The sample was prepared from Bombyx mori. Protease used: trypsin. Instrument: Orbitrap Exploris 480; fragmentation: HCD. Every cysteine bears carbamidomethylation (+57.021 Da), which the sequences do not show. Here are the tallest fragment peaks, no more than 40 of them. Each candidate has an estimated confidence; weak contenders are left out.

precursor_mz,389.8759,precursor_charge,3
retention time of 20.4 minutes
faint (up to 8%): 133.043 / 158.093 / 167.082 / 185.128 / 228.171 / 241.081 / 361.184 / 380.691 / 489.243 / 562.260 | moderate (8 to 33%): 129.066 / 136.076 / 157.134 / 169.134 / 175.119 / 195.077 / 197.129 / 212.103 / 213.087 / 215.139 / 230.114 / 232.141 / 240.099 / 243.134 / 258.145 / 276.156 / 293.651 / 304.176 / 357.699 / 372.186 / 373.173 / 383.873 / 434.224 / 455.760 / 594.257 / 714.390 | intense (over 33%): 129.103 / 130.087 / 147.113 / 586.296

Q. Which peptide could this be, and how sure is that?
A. QEPVKPQEGR - confident

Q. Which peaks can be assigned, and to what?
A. 158.09 [y1-NH3], 175.12 [y1], 230.11 [a2], 232.14 [y2], 240.10 [b2-H2O], 241.08 [b2-NH3], 293.65 [y5++], 304.18 [y8+++], 357.70 [y6++], 361.18 [y3], 383.87 [p-H2O+++], 455.76 [y8++], 489.24 [y4], 586.30 [y5], 714.39 [y6]